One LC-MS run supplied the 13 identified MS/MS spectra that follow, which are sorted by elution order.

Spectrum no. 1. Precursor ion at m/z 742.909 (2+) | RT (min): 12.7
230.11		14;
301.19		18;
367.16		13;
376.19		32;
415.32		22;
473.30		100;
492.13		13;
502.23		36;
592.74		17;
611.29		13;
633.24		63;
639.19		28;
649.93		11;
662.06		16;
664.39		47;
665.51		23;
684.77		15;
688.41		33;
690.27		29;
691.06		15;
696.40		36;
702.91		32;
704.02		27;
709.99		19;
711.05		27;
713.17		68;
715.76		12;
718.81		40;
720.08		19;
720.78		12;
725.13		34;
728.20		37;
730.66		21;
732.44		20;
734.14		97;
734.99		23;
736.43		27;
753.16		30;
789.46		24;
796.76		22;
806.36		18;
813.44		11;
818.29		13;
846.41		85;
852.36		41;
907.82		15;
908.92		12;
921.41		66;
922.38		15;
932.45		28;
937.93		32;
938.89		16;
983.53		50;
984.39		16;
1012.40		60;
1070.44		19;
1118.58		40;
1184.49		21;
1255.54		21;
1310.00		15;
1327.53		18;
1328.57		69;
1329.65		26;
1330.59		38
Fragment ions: 301.19 is b1 | 376.19 is y1 | 415.32 is b2 | 473.30 is y2 | 492.13 is y7²⁺ | 502.23 is b3 | 592.74 is y9²⁺ | 611.29 is a4 | 633.24 is y3 | 639.19 is b4 | 696.40 is b5 | 732.44 is y4 | 734.14 is precursor-H2O²⁺ | 789.46 is y5 | 846.41 is y6 | 852.36 is b7 | 983.53 is y7 | 984.39 is y7 isotope | 1012.40 is b8 | 1070.44 is y8 | 1184.49 is y9
Peptide: [+229.1629]-ANSHGGVC[+57.0215]PK[+229.1629]
How sure: 99%
Chemical formula: C57[13C]8H107N17[15N]2O18S | Matched intensity: 42% | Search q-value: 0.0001 | Species: Homo sapiens

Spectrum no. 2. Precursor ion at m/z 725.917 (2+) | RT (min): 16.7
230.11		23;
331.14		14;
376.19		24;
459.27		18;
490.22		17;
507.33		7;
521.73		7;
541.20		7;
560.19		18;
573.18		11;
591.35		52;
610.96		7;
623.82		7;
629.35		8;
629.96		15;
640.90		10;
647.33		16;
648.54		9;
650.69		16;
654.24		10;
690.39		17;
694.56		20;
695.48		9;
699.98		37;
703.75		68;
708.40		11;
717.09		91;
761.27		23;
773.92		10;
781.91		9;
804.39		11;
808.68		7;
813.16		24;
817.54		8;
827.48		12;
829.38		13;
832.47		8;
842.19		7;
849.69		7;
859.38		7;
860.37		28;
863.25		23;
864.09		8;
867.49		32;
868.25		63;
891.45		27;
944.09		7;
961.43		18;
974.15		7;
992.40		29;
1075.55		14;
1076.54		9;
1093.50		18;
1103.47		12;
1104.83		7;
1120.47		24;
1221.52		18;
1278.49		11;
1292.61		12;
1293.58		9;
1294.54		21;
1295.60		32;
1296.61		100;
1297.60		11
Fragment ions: 331.14 is b1 | 376.19 is y1 | 459.27 is b2 | 490.22 is y2 | 560.19 is b3 | 573.18 is y3-H2O | 591.35 is y3 | 629.35 is b4-H2O | 647.33 is b4 | 690.39 is y4 | 717.09 is precursor-H2O²⁺ | 761.27 is b5 | 804.39 is y5 | 860.37 is b6 | 891.45 is y6 | 961.43 is b7 | 992.40 is y7 | 1075.55 is b8 | 1076.54 is b8 isotope | 1103.47 is y8-NH3 | 1120.47 is y8
Peptide: [+229.1629]-TQTSNVTNK[+229.1629]
How sure: 99%
Chemical formula: C55[13C]8H109N15[15N]2O21 | Matched intensity: 39% | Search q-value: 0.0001 | Species: Homo sapiens

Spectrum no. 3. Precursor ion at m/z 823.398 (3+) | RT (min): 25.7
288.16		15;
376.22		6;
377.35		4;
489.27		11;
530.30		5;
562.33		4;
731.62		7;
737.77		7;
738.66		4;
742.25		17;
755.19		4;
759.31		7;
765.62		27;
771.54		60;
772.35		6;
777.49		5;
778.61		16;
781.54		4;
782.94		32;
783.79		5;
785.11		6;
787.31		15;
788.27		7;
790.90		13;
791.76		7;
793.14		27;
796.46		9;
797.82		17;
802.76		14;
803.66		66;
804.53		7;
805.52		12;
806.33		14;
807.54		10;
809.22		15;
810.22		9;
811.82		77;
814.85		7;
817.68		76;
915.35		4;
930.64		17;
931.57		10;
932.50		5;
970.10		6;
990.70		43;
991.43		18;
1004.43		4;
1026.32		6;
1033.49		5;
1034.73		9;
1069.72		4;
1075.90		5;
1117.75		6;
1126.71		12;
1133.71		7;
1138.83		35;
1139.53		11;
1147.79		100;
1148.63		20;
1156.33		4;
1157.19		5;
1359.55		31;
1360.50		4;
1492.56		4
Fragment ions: 489.27 is y4 | 765.62 is b18³⁺ | 817.68 is precursor-H2O³⁺ | 990.70 is b15²⁺ | 1069.72 is b17²⁺ | 1138.83 is b18-H2O²⁺ | 1147.79 is b18²⁺
Peptide: [+229.1629]-ATATSC[+57.0215]RPC[+57.0215]PC[+57.0215]PYIDASRR
How sure: 90%
Chemical formula: C98[13C]4H167N32[15N]O32S3 | Matched intensity: 29% | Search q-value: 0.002 | Species: Homo sapiens

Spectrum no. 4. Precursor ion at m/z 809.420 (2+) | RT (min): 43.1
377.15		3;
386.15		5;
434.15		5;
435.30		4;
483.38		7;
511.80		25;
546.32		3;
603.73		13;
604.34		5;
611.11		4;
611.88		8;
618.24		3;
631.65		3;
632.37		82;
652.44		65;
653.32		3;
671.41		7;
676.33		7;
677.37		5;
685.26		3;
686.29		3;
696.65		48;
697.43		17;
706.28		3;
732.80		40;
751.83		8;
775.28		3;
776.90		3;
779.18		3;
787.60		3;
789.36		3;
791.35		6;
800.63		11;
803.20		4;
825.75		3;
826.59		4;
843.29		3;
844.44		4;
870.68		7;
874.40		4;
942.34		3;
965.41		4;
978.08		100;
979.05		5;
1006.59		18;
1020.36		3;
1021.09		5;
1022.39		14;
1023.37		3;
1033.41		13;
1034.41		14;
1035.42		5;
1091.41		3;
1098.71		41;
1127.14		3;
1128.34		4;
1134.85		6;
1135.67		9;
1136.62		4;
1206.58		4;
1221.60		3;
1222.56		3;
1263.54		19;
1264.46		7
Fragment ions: 377.15 is b1 | 546.32 is y5 | 676.33 is b4 | 706.28 is y6 | 800.63 is precursor-H2O²⁺ | 843.29 is y7 | 942.34 is y8
Peptide: [+229.1629]-FLGEVHC[+57.0215]GTNVR
How sure: 90%
Chemical formula: C67[13C]4H113N20[15N]O20S | Matched intensity: 4% | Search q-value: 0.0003 | Species: Homo sapiens

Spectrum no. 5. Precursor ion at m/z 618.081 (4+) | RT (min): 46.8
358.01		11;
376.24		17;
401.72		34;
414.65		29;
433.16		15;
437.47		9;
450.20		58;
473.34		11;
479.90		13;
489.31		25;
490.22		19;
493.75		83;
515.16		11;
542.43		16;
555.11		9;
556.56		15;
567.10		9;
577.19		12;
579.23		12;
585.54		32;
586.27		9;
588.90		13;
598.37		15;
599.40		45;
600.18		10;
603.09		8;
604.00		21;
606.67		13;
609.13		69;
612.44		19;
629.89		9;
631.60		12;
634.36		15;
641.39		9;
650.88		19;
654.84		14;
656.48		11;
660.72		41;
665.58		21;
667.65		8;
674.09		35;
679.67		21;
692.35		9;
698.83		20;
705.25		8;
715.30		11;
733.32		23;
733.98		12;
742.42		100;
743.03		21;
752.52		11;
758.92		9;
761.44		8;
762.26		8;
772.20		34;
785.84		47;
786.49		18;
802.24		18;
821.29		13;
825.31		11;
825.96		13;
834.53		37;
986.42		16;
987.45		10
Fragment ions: 376.24 is y1 | 401.72 is y7²⁺ | 433.16 is y2 | 577.19 is y4 | 634.36 is y5 | 665.58 is y14²⁺ | 705.25 is y6 | 715.30 is b7 | 742.42 is y16²⁺ | 785.84 is y17²⁺ | 834.53 is b19²⁺ | 986.42 is b10 | 987.45 is b10 isotope
Peptide: [+229.1629]-AASGGAALASPGPGTGSGAPAGSGGK[+229.1629]
How sure: 99%
Chemical formula: C98[13C]8H175N29[15N]2O36 | Matched intensity: 26% | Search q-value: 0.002 | Species: Homo sapiens

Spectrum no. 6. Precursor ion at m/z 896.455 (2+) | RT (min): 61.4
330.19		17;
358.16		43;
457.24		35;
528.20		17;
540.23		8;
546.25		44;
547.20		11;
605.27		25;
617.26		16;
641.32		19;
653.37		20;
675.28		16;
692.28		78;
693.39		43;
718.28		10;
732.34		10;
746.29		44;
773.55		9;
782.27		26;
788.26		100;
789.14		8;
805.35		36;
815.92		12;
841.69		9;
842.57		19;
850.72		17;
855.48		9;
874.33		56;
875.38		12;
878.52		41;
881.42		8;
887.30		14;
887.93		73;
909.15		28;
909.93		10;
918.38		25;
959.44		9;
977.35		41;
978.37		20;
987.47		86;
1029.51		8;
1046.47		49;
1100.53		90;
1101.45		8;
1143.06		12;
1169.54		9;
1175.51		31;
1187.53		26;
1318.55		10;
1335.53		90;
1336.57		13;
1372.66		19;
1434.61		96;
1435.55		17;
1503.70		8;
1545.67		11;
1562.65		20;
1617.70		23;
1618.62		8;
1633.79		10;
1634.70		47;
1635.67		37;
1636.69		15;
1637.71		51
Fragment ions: 330.19 is a1 | 358.16 is b1 | 457.24 is b2 | 605.27 is y5 | 617.26 is b3 | 675.28 is y6-NH3 | 692.28 is y6 | 693.39 is y6 isotope | 718.28 is a4 | 746.29 is b4 | 788.26 is y7-NH3 | 789.14 is y7-NH3 isotope | 805.35 is y7 | 874.33 is b5 | 875.38 is b5 isotope | 887.93 is precursor-H2O²⁺ | 918.38 is y8 | 959.44 is a6 | 987.47 is b6 | 1029.51 is y9-NH3 | 1046.47 is y9 | 1100.53 is b7 | 1101.45 is b7 isotope | 1169.54 is b8-H2O | 1175.51 is y10 | 1187.53 is b8 | 1318.55 is y11-NH3 | 1335.53 is y11 | 1336.57 is y11 isotope | 1372.66 is b10 | 1434.61 is y12 | 1435.55 is y12 isotope | 1503.70 is b11 | 1617.70 is b12 | 1618.62 is b12 isotope
Peptide: [+229.1629]-QVC[+57.0215]EQLISGQMNR
How sure: 99%
Chemical formula: C70[13C]4H127N22[15N]O24S2 | Matched intensity: 67% | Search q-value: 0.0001 | Species: Homo sapiens

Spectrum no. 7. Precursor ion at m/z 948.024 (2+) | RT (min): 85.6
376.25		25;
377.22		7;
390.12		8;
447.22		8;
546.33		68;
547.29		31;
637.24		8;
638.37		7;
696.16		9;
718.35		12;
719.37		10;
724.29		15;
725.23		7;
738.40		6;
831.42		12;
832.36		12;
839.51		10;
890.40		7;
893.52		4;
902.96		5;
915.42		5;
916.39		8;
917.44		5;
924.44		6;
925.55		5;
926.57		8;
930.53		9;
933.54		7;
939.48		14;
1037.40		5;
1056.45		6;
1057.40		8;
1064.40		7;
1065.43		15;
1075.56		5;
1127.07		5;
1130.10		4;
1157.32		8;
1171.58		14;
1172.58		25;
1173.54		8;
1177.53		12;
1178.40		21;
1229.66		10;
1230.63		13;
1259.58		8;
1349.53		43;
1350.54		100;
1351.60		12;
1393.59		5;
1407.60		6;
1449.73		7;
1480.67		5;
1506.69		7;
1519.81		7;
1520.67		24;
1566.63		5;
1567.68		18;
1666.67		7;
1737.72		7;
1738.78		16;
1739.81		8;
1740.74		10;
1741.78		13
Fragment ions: 376.25 is y1 | 377.22 is y1 isotope | 447.22 is y2 | 738.40 is y4 | 839.51 is y5 | 915.42 is a7 | 1056.45 is b8 | 1172.58 is y8 | 1173.54 is y8 isotope | 1229.66 is y9 | 1519.81 is b12 | 1566.63 is y12
Peptide: [+229.1629]-VSSYGGYLTYQAK[+229.1629]
How sure: 90%
Chemical formula: C82[13C]8H137N17[15N]2O25 | Matched intensity: 15% | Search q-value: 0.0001 | Species: Homo sapiens

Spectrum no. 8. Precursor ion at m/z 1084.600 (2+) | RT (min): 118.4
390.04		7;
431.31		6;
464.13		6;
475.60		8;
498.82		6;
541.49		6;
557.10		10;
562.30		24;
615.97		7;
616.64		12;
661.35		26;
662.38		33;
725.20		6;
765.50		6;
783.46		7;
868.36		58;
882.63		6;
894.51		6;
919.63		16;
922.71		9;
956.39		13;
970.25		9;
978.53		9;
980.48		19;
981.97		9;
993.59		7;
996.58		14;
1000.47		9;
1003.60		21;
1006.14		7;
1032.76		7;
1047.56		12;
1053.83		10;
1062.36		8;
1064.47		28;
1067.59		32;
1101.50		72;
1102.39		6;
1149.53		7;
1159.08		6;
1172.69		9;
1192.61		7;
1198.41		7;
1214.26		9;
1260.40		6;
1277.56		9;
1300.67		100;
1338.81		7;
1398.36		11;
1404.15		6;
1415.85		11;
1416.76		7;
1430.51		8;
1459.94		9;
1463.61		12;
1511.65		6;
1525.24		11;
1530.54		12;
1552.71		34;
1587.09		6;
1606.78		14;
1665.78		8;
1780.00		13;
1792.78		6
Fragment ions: 390.04 is b1 | 498.82 is b7²⁺ | 562.30 is y2 | 725.20 is a4 | 868.36 is b5 | 978.53 is b7-H2O | 996.58 is b7 | 1067.59 is b8 | 1101.50 is y7 | 1102.39 is y7 isotope | 1172.69 is y8 | 1277.56 is b10 | 1300.67 is y10 | 1415.85 is y11 | 1416.76 is y11 isotope | 1552.71 is y12 | 1606.78 is b13 | 1665.78 is y13 | 1792.78 is b14
Peptide: [+229.1629]-C[+57.0215]LIHDGAAPISLEWK[+229.1629]
How sure: 99%
Chemical formula: C93[13C]8H160N22[15N]2O26S | Matched intensity: 48% | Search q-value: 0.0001 | Species: Homo sapiens

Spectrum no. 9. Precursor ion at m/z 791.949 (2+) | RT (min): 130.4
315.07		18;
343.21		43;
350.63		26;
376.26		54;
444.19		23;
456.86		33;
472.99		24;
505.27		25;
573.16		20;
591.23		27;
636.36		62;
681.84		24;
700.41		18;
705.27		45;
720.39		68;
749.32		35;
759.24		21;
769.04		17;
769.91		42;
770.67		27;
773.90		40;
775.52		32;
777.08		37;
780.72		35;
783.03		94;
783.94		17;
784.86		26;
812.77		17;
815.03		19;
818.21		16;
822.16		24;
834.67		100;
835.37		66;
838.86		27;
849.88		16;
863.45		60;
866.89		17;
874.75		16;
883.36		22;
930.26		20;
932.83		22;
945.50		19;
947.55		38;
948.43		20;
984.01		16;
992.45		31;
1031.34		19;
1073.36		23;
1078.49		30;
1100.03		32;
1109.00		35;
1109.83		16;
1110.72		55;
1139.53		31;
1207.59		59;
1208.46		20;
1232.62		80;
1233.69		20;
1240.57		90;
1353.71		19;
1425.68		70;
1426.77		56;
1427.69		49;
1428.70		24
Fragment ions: 343.21 is b1 | 376.26 is y1 | 444.19 is b2 | 505.27 is y2 | 591.23 is b3 | 636.36 is y3 | 720.39 is b4 | 749.32 is y4 | 783.03 is precursor-H2O²⁺ | 863.45 is y5 | 947.55 is b6 | 948.43 is b6 isotope | 992.45 is y6 | 1078.49 is b7 | 1139.53 is y7 | 1207.59 is b8 | 1208.46 is b8 isotope | 1240.57 is y8
Peptide: [+229.1629]-LTFENIMEK[+229.1629]
How sure: 99%
Chemical formula: C66[13C]8H121N13[15N]2O20S | Matched intensity: 36% | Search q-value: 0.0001 | Species: Homo sapiens

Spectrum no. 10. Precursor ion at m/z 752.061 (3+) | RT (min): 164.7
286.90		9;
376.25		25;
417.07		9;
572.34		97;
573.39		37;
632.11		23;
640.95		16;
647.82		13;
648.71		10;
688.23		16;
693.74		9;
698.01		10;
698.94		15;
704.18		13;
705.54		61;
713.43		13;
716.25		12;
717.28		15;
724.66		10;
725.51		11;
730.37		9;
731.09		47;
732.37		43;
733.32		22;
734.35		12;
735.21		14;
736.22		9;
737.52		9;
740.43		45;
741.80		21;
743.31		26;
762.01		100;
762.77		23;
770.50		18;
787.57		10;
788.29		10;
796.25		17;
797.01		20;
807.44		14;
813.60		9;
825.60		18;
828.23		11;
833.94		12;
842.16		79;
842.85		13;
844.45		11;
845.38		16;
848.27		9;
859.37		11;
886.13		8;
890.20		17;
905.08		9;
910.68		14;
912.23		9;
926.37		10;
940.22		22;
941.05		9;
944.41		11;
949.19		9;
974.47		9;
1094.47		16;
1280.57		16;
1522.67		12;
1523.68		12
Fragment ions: 286.90 is y3²⁺ | 376.25 is y1 | 572.34 is y3 | 573.39 is y3 isotope | 640.95 is b8²⁺ | 705.54 is b9²⁺ | 732.37 is y4 | 733.32 is y4 isotope | 762.01 is b10²⁺ | 842.16 is b11²⁺ | 845.38 is y5 | 940.22 is b13²⁺ | 974.47 is y6 | 1094.47 is b7 | 1280.57 is b8 | 1522.67 is b10 | 1523.68 is b10 isotope
Peptide: [+229.1629]-MFLENETWELC[+57.0215]PVK[+229.1629]
How sure: 90%
Chemical formula: C97[13C]8H162N20[15N]2O28S2 | Matched intensity: 47% | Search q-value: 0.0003 | Species: Homo sapiens

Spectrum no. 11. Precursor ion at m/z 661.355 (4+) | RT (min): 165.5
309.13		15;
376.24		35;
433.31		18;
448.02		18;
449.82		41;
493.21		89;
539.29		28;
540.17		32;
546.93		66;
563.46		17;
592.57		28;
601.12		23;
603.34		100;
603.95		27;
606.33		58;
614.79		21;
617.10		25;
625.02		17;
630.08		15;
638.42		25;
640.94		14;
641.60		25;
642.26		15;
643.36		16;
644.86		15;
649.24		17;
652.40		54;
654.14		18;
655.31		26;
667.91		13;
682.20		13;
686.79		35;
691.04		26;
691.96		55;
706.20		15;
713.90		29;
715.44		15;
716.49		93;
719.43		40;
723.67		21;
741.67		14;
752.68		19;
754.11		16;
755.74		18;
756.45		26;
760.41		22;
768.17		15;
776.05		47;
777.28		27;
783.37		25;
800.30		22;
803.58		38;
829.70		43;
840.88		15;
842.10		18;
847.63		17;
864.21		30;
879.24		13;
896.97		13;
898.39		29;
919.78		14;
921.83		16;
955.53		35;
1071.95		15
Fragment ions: 449.82 is y8²⁺ | 493.21 is y9²⁺ | 546.93 is b8²⁺ | 603.34 is b9²⁺ | 606.33 is y11²⁺ | 642.26 is b4 | 667.91 is y18³⁺ | 716.49 is b11²⁺ | 719.43 is y13²⁺ | 776.05 is y14²⁺ | 783.37 is y7-H2O | 829.70 is b13²⁺ | 864.21 is b14-H2O²⁺ | 898.39 is y8 | 921.83 is b15²⁺ | 955.53 is b7
Peptide: [+229.1629]-ISPDTVLHLILPESPGSHEESR
How sure: 90%
Chemical formula: C113[13C]4H189N30[15N]O38 | Matched intensity: 41% | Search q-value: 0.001 | Species: Homo sapiens

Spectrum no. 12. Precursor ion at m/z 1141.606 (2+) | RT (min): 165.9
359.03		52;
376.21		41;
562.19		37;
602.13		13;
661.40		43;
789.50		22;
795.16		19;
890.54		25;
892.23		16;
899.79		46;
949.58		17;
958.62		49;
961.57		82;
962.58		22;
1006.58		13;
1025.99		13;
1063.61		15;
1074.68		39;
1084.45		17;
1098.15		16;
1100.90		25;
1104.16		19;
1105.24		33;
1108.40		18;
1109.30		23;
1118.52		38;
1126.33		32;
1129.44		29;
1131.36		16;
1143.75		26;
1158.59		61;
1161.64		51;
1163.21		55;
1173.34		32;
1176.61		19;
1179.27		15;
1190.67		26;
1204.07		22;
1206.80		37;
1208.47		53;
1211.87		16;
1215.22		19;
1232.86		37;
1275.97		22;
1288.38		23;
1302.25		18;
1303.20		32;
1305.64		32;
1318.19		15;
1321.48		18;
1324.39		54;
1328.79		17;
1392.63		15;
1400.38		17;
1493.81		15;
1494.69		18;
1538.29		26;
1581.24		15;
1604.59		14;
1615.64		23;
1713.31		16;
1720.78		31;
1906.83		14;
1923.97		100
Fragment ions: 359.03 is b1 | 376.21 is y1 | 562.19 is y2 | 661.40 is y3 | 789.50 is y4 | 890.54 is y5 | 958.62 is b6 | 961.57 is y6 | 962.58 is y6 isotope | 1074.68 is y7 | 1161.64 is y8 | 1208.47 is b8 | 1321.48 is b9 | 1324.39 is y9 | 1392.63 is b10 | 1493.81 is b11 | 1604.59 is b12-NH3 | 1720.78 is b13 | 1906.83 is b14 | 1923.97 is y14
Peptide: [+229.1629]-EPLMEEYSIATQVWK[+229.1629]
How sure: 99%
Chemical formula: C99[13C]8H166N20[15N]2O30S | Matched intensity: 42% | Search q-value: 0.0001 | Species: Homo sapiens

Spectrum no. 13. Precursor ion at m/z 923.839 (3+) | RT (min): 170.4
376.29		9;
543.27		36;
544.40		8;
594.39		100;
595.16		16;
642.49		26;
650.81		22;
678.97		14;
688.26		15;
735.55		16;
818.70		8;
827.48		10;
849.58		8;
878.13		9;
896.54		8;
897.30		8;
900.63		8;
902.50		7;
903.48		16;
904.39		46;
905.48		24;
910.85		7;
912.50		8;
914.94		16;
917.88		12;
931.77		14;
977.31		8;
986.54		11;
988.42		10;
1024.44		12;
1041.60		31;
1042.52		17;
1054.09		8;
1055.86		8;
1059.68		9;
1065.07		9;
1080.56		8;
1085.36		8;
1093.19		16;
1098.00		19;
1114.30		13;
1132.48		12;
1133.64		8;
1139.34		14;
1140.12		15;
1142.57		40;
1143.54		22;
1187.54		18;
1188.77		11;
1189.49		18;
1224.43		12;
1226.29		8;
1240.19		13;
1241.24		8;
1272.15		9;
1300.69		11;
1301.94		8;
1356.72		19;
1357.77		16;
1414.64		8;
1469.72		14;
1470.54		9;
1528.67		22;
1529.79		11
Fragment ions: 543.27 is b3 | 544.40 is b3 isotope | 594.39 is b9²⁺ | 642.49 is b4 | 678.97 is y12²⁺ | 688.26 is y6 | 735.55 is y13²⁺ | 827.48 is y15²⁺ | 903.48 is a6 | 904.39 is y8 | 905.48 is y8 isotope | 910.85 is y17-H2O²⁺ | 917.88 is precursor-H2O³⁺ | 977.31 is b16²⁺ | 988.42 is b7 | 1024.44 is y9-NH3 | 1041.60 is y9 or b17²⁺ | 1098.00 is b18²⁺ | 1114.30 is y20²⁺ | 1142.57 is y10 | 1143.54 is y10 isotope | 1187.54 is b9 | 1300.69 is b10 | 1356.72 is y12 | 1357.77 is y12 isotope | 1469.72 is y13 | 1470.54 is y13 isotope | 1528.67 is b12 | 1529.79 is b12 isotope
Peptide: [+229.1629]-TLVVC[+57.0215]EGQALLDVTHSELTVTVR
How sure: 99%
Chemical formula: C117[13C]4H206N31[15N]O39S | Matched intensity: 62% | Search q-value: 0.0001 | Species: Homo sapiens

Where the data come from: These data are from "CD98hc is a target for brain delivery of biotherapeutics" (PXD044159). Sample from Homo sapiens. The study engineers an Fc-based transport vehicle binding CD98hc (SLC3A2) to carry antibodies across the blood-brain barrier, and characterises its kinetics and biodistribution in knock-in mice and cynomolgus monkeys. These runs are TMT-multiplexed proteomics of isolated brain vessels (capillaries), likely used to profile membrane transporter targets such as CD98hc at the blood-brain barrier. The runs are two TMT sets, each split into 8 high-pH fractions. Enzymatic digestion was performed using trypsin. Data were collected with CID fragmentation on Orbitrap Fusion. MS2 resolution: low (0.5 m/z tolerance).